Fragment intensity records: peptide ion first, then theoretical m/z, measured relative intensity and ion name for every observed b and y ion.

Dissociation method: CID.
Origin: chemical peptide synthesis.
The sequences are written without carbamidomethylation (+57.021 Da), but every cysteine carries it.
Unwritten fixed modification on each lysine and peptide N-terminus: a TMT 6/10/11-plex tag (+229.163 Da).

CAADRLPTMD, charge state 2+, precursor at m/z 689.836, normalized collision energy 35
265.085 60 y2
366.133 10 y3
390.201 210 b1
402.205 420 b5 2+
458.747 150 b6 2+
459.721 10 y8 2+
461.238 100 b2
463.186 220 y4
507.274 60 b7 2+
532.275 140 b3
557.797 390 b8 2+
576.270 100 y5
623.318 949 b9 2+
647.302 999 b4
732.371 879 y6
803.403 150 b5
847.398 70 y7
916.487 120 b6
918.435 150 y8
989.472 330 y9
1114.588 50 b8

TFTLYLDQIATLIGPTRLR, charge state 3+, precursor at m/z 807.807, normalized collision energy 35
288.203 20 y2
321.706 10 y5 2+
331.218 40 b1
350.217 20 y6 2+
406.759 30 y7 2+
463.301 20 y8 2+
478.286 40 b2
513.825 20 y9 2+
549.343 30 y10 2+
579.334 60 b3
642.405 50 y5
669.914 999 y12 2+
692.418 280 b4
699.426 150 y6
727.428 60 y13 2+
783.970 80 y14 2+
812.510 40 y7
855.481 330 b5
865.502 120 y15 2+
922.044 60 y16 2+
925.594 30 y8
968.565 170 b6
972.568 110 y17 2+
1026.642 40 y9
1046.102 120 y18 2+
1067.609 170 b17 2+
1083.592 440 b7
1097.679 80 y10
1124.151 220 b18 2+
1210.763 20 y11
1211.651 170 b8
1324.735 30 b9
1338.822 20 y12
1395.772 20 b10

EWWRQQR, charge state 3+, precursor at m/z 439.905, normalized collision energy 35
175.119 190 y1
216.122 20 y3 2+
294.172 30 y4 2+
303.178 100 y2
359.213 420 b1
387.212 60 y5 2+
431.236 360 y3
444.240 80 b4 2+
480.252 999 y6 2+
508.269 270 b5 2+
545.292 470 b2
572.298 789 b6 2+
731.371 100 b3

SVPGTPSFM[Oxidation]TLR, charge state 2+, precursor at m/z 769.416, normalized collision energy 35
288.203 20 y2
317.202 340 b1
389.251 50 y3
416.271 709 b2
536.286 20 y4
561.784 30 y10 2+
570.345 30 b4
611.318 20 y11 2+
671.393 190 b5
683.354 10 y5
855.477 30 b7
867.439 130 y7
968.487 20 y8
1002.546 40 b8
1025.508 30 y9
1122.561 999 y10
1149.581 20 b9
1221.630 80 y11
1250.629 20 b10
1363.713 80 b11

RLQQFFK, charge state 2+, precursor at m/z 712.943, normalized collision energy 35
376.276 999 y1
378.240 20 b4 2+
386.271 390 b1
451.774 60 b5 2+
463.768 10 y5 2+
499.355 140 b2
520.311 20 y6 2+
523.344 450 y2
525.308 80 b6 2+
627.414 749 b3
670.413 619 y3
755.473 150 b4
798.471 210 y4
902.541 150 b5
926.530 230 y5
1039.614 819 y6
1049.609 549 b6

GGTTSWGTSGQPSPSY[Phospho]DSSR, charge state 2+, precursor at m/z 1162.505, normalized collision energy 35
349.183 80 y3
445.261 50 b3
464.210 20 y4
546.308 90 b4
633.341 120 b5
674.264 30 y12 2+
707.240 30 y5
794.272 50 y6
819.420 160 b6
846.339 20 y15 2+
876.441 120 b7
891.324 360 y7
977.489 300 b8
978.356 130 y8
990.902 30 y18 2+
1019.413 20 y19 2+
1064.521 340 b9
1075.409 999 y9
1121.542 210 b10
1203.468 30 y10
1249.601 919 b11
1260.489 150 y11
1347.521 160 y12
1433.686 260 b13
1448.569 70 y13
1505.590 140 y14
1617.771 20 b15
1691.670 70 y15
1778.702 50 y16
1860.800 10 b16
1879.749 30 y17
1975.827 130 b17
1980.797 20 y18

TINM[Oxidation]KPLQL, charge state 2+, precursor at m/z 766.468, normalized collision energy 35
260.160 20 y2
331.218 120 b1
444.302 140 b2
470.297 140 y4
531.823 290 b5 2+
558.345 120 b3
580.349 20 b6 2+
601.362 10 y8 2+
636.891 450 b7 2+
700.920 999 b8 2+
705.380 70 b4
827.555 130 y5
974.591 60 y6
1062.638 230 b5
1088.634 170 y7
1201.718 90 y8
1272.775 20 b7

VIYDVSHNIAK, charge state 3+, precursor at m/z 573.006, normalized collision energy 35
329.239 30 b1
376.276 220 y1
406.253 180 y5 2+
442.323 50 b2
447.313 999 y2
449.769 120 y6 2+
499.303 519 y7 2+
522.290 350 b7 2+
556.817 70 y8 2+
560.397 450 y3
579.311 699 b8 2+
605.386 20 b3
635.853 789 b9 2+
638.348 20 y9 2+
671.372 170 b10 2+
674.440 500 y4
694.890 40 y10 2+
720.413 549 b4
811.499 20 y5
819.481 140 b5
898.531 10 y6
906.513 290 b6
1043.572 10 b7

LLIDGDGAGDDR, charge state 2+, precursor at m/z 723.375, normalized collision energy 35
290.146 420 y2
343.254 160 b1
456.338 200 b2
462.194 10 y4
533.231 20 y5
569.422 190 b3
590.253 929 y6
684.449 999 b4
705.280 50 y7
741.471 20 b5
762.301 709 y8
856.498 919 b6
877.328 100 y9
913.519 60 b7
984.556 50 b8
990.412 130 y10
1041.578 30 b9
1103.496 150 y11
1156.605 559 b10
1271.632 130 b11

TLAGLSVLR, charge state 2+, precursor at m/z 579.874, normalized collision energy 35
175.119 320 y1
288.203 60 y2
331.218 480 b1
387.271 160 y3
444.302 450 b2
474.303 140 y4
515.339 500 b3
572.361 340 b4
587.388 50 y5
644.409 589 y6
685.445 519 b5
715.446 829 y7
772.477 849 b6
828.530 999 y8
871.545 689 b7
984.629 739 b8

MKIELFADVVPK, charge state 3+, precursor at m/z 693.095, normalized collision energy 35
359.738 20 b2 2+
376.276 90 y1
416.280 20 b3 2+
473.328 739 y2
480.801 140 b4 2+
537.343 110 b5 2+
572.397 150 y3
610.878 270 b6 2+
646.396 230 b7 2+
671.465 110 y4
703.910 999 b8 2+
753.444 769 b9 2+
786.492 80 y5
802.978 639 b10 2+
857.529 60 y6
859.037 30 y11 2+
960.595 70 b4
1004.598 30 y7
1073.679 20 b5
1117.682 20 y8